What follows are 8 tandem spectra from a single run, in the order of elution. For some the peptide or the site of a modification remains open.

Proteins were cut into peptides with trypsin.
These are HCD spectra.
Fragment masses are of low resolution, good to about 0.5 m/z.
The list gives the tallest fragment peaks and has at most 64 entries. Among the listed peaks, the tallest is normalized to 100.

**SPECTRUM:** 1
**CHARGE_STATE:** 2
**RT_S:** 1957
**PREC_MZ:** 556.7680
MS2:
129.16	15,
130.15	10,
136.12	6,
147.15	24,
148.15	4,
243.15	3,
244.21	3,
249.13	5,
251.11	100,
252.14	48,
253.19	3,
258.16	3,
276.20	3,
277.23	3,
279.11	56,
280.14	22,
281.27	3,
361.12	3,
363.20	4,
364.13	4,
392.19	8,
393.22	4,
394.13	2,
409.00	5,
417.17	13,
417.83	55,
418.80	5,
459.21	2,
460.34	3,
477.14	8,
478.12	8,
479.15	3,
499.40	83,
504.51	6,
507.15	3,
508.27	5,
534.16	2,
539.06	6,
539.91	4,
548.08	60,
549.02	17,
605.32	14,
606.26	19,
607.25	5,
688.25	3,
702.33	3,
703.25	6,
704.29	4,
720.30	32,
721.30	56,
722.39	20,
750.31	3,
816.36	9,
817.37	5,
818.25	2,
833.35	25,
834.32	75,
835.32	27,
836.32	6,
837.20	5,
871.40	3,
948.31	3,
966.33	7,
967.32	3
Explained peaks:
| m/z | ion |
|---|---|
| 147.15 | y1 +K |
| 276.20 | y2 +E |
| 363.20 | y3 +S |
| 477.14 | y4 +N |
| 605.32 | y5 +K |
| 720.30 | y6 +D |
| 833.35 | y7 +L |
| 417.17 | y7++ |
| 279.11 | b2 +DY |
| 392.19 | b3 +L |
| 507.15 | b4 +D |
| 129.16 | y1-H2O |
| 258.16 | y2-H2O |
| 459.21 | y4-H2O |
| 702.33 | y6-H2O |
| 703.25 | y6-NH3 |
| 816.36 | y7-NH3 |
| 948.31 | b8-NH3 |
| 251.11 | a2 |
| 548.08 | precursor-NH3++ |
| 136.12 | imm Y |
| 817.37 | y7-NH3 13C |
Putative peptide: DYLDKNSEK picked at isotope +1 (75%) or DYLDKN(+0.98)SEK (20%)
A deamidated peptide is hard to tell from a heavier isotope of the unmodified one.
Precursor neutral mass: 1111.521 Da (M+1 peak)

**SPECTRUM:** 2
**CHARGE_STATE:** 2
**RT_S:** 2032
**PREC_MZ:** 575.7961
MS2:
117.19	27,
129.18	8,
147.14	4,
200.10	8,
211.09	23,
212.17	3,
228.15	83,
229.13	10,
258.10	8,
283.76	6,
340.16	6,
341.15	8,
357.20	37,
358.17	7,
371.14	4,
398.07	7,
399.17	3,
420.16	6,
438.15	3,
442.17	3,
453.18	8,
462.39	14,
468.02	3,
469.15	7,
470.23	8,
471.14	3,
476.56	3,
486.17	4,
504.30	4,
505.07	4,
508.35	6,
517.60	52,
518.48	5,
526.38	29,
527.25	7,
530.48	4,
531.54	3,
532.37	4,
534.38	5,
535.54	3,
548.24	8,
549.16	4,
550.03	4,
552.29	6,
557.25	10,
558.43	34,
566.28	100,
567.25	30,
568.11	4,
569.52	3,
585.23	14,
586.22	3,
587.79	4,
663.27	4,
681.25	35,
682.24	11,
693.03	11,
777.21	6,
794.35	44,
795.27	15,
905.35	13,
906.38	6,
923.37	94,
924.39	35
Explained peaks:
| m/z | ion |
|---|---|
| 147.14 | y1 +K |
| 341.15 | y2 +H(+57.02) |
| 469.15 | y4 +AG |
| 566.28 | y5 +P |
| 283.76 | y5++ |
| 681.25 | y6 +D |
| 794.35 | y7 +L |
| 923.37 | y8 +E |
| 462.39 | y8++ |
| 526.38 | y9++ +Q |
| 228.15 | b2 +VQ |
| 357.20 | b3 +E |
| 470.23 | b4 +L |
| 585.23 | b5 +D |
| 548.24 | y5-H2O |
| 663.27 | y6-H2O |
| 905.35 | y8-H2O |
| 211.09 | b2-NH3 |
| 340.16 | b3-NH3 |
| 453.18 | b4-NH3 |
| 200.10 | a2 |
| 442.17 | a4 |
| 557.25 | a5 |
| 358.17 | b3 13C |
| 471.14 | b4 13C |
| 586.22 | b5 13C |
| 795.27 | y7 13C |
| 924.39 | y8 13C |
Putative peptide: VQELDPAGH(+57.02)K (75%)
Precursor neutral mass: 1149.578 Da

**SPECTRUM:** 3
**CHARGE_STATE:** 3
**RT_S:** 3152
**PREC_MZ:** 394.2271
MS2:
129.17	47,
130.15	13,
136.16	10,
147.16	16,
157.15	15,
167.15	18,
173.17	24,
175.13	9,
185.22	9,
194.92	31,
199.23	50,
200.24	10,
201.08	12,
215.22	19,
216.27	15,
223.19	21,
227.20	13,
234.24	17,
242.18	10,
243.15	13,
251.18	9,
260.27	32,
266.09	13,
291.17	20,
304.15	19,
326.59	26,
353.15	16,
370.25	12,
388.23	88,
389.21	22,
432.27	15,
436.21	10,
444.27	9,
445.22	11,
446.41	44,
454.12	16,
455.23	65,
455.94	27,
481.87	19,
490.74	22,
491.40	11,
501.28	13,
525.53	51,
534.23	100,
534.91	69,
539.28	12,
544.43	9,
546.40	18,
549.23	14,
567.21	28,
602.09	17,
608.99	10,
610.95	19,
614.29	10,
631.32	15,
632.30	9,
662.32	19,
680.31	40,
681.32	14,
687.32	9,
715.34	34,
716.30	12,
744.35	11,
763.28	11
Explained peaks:
| m/z | ion |
|---|---|
| 147.16 | y1 +K |
| 291.17 | y3 +GS |
| 501.28 | y5 +LP |
| 251.18 | y5++ |
| 614.29 | y6 +I |
| 715.34 | y7 +T |
| 455.23 | y8++ +H(+57.02) |
| 490.74 | y9++ +A |
| 534.23 | y10++ +S |
| 201.08 | b2 +LS |
| 567.21 | b5 +AH(+57.02)T |
| 680.31 | b6 +I |
| 549.23 | b5-H2O |
| 662.32 | b6-H2O |
| 681.32 | b6 13C |
| 716.30 | y7 13C |
Putative peptide: LSAH(+57.02)TILPGSK (90%)
Mass error: -1.4 ppm
Matched intensity: 30%
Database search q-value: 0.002
Precursor neutral mass: 1179.659 Da
Residues the ladder does not order: L7-P8, G9-S10

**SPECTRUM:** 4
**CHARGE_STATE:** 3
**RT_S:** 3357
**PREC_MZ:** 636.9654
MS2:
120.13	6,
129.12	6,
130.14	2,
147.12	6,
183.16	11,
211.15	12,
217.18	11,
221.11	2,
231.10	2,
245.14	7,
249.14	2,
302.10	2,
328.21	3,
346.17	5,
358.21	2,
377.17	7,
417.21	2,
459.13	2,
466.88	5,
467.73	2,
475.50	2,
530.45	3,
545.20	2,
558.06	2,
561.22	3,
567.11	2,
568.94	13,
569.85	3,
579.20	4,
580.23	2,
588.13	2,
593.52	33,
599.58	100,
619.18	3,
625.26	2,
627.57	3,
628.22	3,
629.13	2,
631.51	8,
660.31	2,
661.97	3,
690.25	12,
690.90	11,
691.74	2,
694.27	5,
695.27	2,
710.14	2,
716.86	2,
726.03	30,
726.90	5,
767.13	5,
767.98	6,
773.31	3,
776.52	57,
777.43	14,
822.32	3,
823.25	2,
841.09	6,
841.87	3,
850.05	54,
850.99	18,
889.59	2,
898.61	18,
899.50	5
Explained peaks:
| m/z | ion |
|---|---|
| 147.12 | y1 +K |
| 377.17 | y3 +TE |
| 579.20 | y5 +SD |
| 694.27 | y6 +D |
| 822.32 | y7 +K |
| 568.94 | y10++ +GEQ |
| 661.97 | y12++ +AN(+0.98) |
| 690.25 | y13++ +G |
| 726.03 | y14++ +A |
| 776.52 | y15++ +T |
| 850.05 | y16++ +F |
| 898.61 | y17++ +P |
| 211.15 | b2 +LP |
| 358.21 | b3 +F |
| 530.45 | b5 +TA |
| 773.31 | b8 +GAN(+0.98) |
| 129.12 | y1-H2O |
| 593.52 | y17-H2O+++ |
| 183.16 | a2 |
| 599.58 | y17+++ or b12-H2O++ |
| 120.13 | imm F |
| 580.23 | y5 13C |
| 695.27 | y6 13C |
| 823.25 | y7 13C |
Putative peptide: LPFTAGAN(+0.98)GEQKDSDTEK (95%)
Mass error: -0.3 ppm
Matched intensity: 70%
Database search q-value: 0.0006
Precursor neutral mass: 1907.874 Da
Residues the ladder does not order: A7-N8, G9-Q11, S14-D15, T16-E17

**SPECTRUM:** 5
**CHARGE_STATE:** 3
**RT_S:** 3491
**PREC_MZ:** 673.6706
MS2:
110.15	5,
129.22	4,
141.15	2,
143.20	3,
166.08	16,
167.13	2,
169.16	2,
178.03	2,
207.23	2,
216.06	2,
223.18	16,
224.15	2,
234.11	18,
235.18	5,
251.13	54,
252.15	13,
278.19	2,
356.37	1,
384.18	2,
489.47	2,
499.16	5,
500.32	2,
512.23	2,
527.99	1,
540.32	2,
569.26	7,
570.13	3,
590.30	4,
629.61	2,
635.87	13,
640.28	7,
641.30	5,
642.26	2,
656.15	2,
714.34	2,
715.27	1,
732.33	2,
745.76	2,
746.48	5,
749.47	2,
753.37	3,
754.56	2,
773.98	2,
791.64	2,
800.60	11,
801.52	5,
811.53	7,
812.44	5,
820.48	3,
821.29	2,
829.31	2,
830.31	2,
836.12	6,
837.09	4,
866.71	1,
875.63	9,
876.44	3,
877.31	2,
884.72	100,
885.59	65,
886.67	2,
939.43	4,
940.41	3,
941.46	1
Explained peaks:
| m/z | ion |
|---|---|
| 278.19 | y2 +MK |
| 512.23 | y4 +PH |
| 569.26 | y5 +G |
| 640.28 | y6 +A |
| 753.37 | y7 +L |
| 939.43 | y8 +W |
| 800.60 | y15++ |
| 884.72 | y17++ +PA |
| 251.13 | b2 +LH |
| 540.32 | b11++ |
| 875.63 | y17-H2O++ |
| 234.11 | b2-NH3 |
| 223.18 | a2 |
| 110.15 | imm H |
| 570.13 | y5 13C |
Putative peptide: LHPASGADSKDWLAGPHMK picked at isotope +1 (99%)
Matched intensity: 52%
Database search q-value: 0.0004
Precursor neutral mass: 2017.990 Da (M+1 peak)
Residues the ladder does not order: L1-H2, P3-A4, S5-D11, P16-H17, M18-K19

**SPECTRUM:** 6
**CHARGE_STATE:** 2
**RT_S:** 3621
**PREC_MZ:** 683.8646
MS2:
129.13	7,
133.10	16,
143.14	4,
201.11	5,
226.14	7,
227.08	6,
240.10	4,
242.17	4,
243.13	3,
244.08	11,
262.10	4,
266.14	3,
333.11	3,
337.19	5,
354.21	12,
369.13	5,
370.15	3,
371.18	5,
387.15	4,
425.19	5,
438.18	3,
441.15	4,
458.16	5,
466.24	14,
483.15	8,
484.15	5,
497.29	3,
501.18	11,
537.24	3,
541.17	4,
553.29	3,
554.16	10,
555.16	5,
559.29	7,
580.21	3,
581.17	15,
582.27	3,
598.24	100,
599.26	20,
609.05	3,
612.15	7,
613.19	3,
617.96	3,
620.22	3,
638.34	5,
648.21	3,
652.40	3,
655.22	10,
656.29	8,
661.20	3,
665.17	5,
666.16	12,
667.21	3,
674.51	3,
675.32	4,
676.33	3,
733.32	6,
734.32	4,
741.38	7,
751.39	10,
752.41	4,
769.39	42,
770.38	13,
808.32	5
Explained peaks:
| m/z | ion |
|---|---|
| 133.10 | y1 +N |
| 262.10 | y2 +E |
| 333.11 | y3 +A |
| 501.18 | y5 +PA |
| 598.24 | y6 +P |
| 808.32 | y8 +PI |
| 242.17 | b2 +LK |
| 371.18 | b3 +E |
| 458.16 | b4 +S |
| 559.29 | b5 +T |
| 769.39 | b7 +PI |
| 244.08 | y2-H2O |
| 387.15 | y4-NH3 |
| 483.15 | y5-H2O |
| 580.21 | y6-H2O |
| 581.17 | y6-NH3 |
| 354.21 | b3-NH3 |
| 441.15 | b4-NH3 |
| 541.17 | b5-H2O |
| 638.34 | b6-H2O |
| 751.39 | b7-H2O |
| 741.38 | a7 |
| 582.27 | y6-NH3 13C |
| 599.26 | y6 13C |
| 770.38 | b7 13C |
Putative peptide: LKESTPIPPAAEN (99%)
Mass error: +0.5 ppm
Matched intensity: 62%
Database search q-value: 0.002
Precursor neutral mass: 1365.715 Da
Residues the ladder does not order: L1-K2, P6-I7, P9-A10

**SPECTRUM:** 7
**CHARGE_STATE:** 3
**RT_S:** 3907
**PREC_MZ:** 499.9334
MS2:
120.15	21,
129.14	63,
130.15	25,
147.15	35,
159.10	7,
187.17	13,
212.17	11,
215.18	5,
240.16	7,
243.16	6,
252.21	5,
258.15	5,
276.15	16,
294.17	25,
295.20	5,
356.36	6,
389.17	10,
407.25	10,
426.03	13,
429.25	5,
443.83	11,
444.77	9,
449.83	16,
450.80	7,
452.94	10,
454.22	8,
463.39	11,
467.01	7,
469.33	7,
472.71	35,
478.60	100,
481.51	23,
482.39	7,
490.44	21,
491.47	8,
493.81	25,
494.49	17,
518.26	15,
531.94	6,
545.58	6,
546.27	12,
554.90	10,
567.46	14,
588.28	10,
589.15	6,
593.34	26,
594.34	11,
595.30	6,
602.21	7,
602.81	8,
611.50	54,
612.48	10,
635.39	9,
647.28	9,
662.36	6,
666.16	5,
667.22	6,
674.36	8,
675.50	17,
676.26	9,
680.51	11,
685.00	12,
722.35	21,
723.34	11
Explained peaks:
| m/z | ion |
|---|---|
| 147.15 | y1 +K |
| 294.17 | y2 +F |
| 407.25 | y3 +L |
| 593.34 | y4 +W |
| 722.35 | y5 +E |
| 426.03 | y6++ +K |
| 490.44 | y7++ +E |
| 554.90 | y8++ +E |
| 611.50 | y9++ +L |
| 675.50 | y10++ +K |
| 276.15 | b2 +M(+15.99)K |
| 518.26 | b4 +LE |
| 647.28 | b5 +E |
| 452.94 | b7++ +KE |
| 129.14 | y1-H2O |
| 258.15 | b2-H2O |
| 443.83 | b7-H2O++ |
| 389.17 | b3 or y3-H2O |
| 493.81 | precursor-H2O+++ |
| 120.15 | imm F |
| 159.10 | imm W |
| 594.34 | y4 13C |
| 723.34 | y5 13C |
Putative peptide: M(+15.99)KLEEKEWLFK picked at isotope +1 (99%)
Matched intensity: 47%
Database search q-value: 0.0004
Precursor neutral mass: 1496.778 Da (M+1 peak)
Residues the ladder does not order: none

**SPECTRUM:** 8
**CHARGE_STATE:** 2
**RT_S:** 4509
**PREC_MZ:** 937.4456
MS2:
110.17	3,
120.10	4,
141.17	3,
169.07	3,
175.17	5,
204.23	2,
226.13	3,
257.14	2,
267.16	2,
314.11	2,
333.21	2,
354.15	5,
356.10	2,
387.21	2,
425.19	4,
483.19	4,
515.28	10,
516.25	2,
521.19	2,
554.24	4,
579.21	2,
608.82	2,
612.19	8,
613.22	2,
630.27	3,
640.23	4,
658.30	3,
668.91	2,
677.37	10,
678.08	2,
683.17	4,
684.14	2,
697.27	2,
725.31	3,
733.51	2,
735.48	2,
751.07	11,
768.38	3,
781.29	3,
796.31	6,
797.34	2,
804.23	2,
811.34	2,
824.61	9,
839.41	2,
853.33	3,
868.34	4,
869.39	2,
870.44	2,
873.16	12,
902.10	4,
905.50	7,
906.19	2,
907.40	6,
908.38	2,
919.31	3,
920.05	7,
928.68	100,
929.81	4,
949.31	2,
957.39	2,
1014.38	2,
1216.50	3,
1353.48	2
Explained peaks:
| m/z | ion |
|---|---|
| 204.23 | y1 +K(+57.02) |
| 333.21 | y2 +E |
| 579.21 | y4 +M(+15.99)V |
| 781.29 | y6 +SD |
| 868.34 | y7 +S |
| 725.31 | y12++ |
| 853.33 | y14++ +QQ |
| 169.07 | b2 +AP |
| 425.19 | b4 +QQ |
| 554.24 | b5 +E |
| 683.17 | b6 +E |
| 796.31 | b7 +L |
| 677.37 | y5-NH3 |
| 141.17 | a2 |
| 768.38 | a7 |
| 928.68 | precursor-H2O++ |
| 684.14 | b6 13C |
| 797.34 | b7 13C |
| 869.39 | y7 13C |
Putative peptide: APQQEELPLSSDM(+15.99)VEK(+57.02) (60%) or APQQEELPLSSDM(+15.99)VE(+57.02)K (15%)
Localization is not certain.
Precursor neutral mass: 1872.877 Da